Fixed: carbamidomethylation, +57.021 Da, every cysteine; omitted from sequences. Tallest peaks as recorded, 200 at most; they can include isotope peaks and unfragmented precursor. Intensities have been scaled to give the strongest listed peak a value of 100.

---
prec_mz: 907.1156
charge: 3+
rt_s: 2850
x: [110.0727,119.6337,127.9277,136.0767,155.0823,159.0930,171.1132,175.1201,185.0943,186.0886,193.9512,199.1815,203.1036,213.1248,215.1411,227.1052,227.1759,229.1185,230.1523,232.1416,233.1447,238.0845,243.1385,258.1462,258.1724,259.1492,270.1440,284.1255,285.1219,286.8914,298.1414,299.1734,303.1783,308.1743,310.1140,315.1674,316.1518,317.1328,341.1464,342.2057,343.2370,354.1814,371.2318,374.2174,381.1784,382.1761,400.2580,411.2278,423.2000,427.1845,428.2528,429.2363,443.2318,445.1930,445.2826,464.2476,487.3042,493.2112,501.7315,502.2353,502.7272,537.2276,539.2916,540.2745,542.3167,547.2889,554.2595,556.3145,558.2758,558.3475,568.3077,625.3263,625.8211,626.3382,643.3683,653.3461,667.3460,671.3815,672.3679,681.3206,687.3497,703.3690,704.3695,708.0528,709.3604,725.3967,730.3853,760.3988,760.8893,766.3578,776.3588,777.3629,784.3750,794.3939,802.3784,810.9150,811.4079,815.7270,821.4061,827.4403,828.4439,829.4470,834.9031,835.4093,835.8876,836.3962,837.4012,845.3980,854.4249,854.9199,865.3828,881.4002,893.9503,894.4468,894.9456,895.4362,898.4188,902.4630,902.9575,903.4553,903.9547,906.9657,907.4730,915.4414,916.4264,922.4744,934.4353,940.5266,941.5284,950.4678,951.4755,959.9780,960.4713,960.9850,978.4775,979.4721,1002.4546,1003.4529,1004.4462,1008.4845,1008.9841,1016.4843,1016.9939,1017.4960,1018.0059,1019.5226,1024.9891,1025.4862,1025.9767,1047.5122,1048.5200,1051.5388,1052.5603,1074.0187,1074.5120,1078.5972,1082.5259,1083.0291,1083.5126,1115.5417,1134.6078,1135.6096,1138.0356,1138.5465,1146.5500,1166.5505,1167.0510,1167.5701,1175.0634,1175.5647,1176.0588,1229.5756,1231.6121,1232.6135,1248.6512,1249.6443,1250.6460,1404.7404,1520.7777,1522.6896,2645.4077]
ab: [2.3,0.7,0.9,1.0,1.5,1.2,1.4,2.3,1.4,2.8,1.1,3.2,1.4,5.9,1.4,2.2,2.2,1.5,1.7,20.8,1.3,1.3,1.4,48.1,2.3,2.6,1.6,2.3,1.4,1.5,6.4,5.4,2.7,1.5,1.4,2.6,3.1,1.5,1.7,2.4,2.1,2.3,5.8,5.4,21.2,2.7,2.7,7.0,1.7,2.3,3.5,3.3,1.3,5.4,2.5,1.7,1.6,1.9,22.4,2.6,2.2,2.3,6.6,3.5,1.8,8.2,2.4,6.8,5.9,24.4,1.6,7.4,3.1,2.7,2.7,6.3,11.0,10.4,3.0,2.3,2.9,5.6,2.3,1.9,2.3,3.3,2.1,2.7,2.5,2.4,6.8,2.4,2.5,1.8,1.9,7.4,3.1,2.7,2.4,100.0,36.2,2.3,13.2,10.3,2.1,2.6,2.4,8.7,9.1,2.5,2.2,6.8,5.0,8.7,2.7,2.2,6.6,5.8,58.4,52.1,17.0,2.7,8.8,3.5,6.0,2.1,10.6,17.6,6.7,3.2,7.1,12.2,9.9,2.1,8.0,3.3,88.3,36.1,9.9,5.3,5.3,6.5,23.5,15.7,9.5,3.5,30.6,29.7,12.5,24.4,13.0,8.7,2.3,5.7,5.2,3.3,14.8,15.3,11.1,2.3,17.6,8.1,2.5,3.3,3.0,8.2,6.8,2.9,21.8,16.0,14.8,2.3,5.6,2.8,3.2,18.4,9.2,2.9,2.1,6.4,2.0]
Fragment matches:
175.1201  y1
232.1416  y2
303.1783  y3
374.2174  y4
487.3042  y5
558.3475  y6
730.3853  y8
827.4403  y9
940.5266  y10
539.2916  y11²⁺
1134.6078  y12
1249.6443  y13
625.3263  y13²⁺
703.3690  y15²⁺
760.3988  y16²⁺
810.9150  y17²⁺
854.4249  y18²⁺
902.9575  y19²⁺
959.9780  y20²⁺
1016.9939  y21²⁺
1082.5259  y22²⁺
1146.5500  y23²⁺
1175.0634  y24²⁺
1231.6121  y25²⁺
821.4061  y25³⁺
258.1462  b3
371.2318  b4
428.2528  b5
556.3145  b6
687.3497  b7
915.4414  b9
893.9503  y19-H2O²⁺
894.4468  y19-NH3²⁺
951.4755  y20-NH3²⁺
1008.4845  y21-NH3²⁺
1074.0187  y22-NH3²⁺
1138.0356  y23-NH3²⁺
1166.5505  y24-NH3²⁺
784.3750  b8-NH3
898.4188  b9-NH3
881.4002  b18-H2O²⁺
230.1523  a3
343.2370  a4
400.2580  a5
155.0823  int. PG
171.1132  int. GL
185.0943  int. PS
186.0886  int. GQ
199.1815  int. LL-CO
227.1759  int. LL
299.1734  int. LGQ
308.1743  int. GHL
310.1140  int. N[+0.9840]GH
341.1464  int. PGDA
423.2000  int. N[+0.9840]GHL
110.0727  imm. H
233.1447  y2 13C
259.1492  b3 13C
828.4439  y9 13C
829.4470  y9 13C2
854.9199  y18²⁺ 13C
894.9456  y19-NH3²⁺ 13C
903.4553  y19²⁺ 13C
903.9547  y19²⁺ 13C2
941.5284  y10 13C
960.4713  y20²⁺ 13C
1008.9841  y21-NH3²⁺ 13C
1017.4960  y21²⁺ 13C
1018.0059  y21²⁺ 13C2
1074.5120  y22-NH3²⁺ 13C
1083.0291  y22²⁺ 13C
1135.6096  y12 13C
1138.5465  y23-NH3²⁺ 13C
1167.0510  y24-NH3²⁺ 13C
1175.5647  y24²⁺ 13C
1176.0588  y24²⁺ 13C2
1250.6460  y13 13C
Rank 1: SGLLGQMNNPSTNGVN[+0.9840]GHLPGDALAAGR
P(correct): 0.95
Other contenders: none found
Modifications: deamidation on N16
Molecular formula: C112H183N37O40S
Calculated mass: 2718.3144 Da
Source protein: Mediator of RNA polymerase II transcription subunit 4 (MED4, Q9NPJ6)
Residues: 184-211
Precursor neutral mass: 2718.325 Da
Residues whose order the peaks leave open: S1-L3, G14-V15, G21-D22

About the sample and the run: Derived from Homo sapiens. Digested with trypsin. These are HCD spectra.